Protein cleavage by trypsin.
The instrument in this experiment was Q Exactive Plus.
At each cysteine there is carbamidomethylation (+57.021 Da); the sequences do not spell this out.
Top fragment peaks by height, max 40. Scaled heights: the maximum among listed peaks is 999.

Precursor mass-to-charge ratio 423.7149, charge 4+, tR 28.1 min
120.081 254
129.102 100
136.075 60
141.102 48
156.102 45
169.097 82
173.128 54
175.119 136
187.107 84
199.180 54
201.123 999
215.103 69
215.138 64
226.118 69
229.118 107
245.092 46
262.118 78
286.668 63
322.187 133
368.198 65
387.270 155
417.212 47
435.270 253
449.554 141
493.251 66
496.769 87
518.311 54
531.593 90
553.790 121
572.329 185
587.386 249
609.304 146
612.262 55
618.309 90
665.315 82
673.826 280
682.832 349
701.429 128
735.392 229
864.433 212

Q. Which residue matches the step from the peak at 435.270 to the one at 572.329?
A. It works out to 137.059, which fits histidine (H) (residue mass 137.059).

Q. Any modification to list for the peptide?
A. Modifications to report: none.

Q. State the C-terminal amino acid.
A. That is arginine (R).

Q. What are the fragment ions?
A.
  175.12 y1+ +R
  322.19 y2+ +F
  435.27 y3+ +L
  572.33 y4+ +H
  286.67 y4++
  735.39 y5+ +Y
  368.20 y5++
  864.43 y6+ +E
  496.77 y7++ +K
  553.79 y8++ +N
  618.31 y9++ +E
  682.83 y10++ +E
  493.25 y11+++ +I
  531.59 y12+++ +D
  215.10 b2+ +VD
  609.30 y9-H2O++
  673.83 y10-H2O++
  187.11 a2+
  201.12 int. DI-CO
  229.12 int. DI
  120.08 imm F
  136.08 imm Y

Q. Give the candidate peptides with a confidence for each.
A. VDIEENKEYHLFR [99%]

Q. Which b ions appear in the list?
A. b2.

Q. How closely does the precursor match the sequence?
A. Compared with the calculated m/z (423.7151), the error amounts to -0.6 ppm.

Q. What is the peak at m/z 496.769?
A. m/z 496.769 is labelled y7++, which refers to the last 7 residues (KEYHLFR), charge 2+.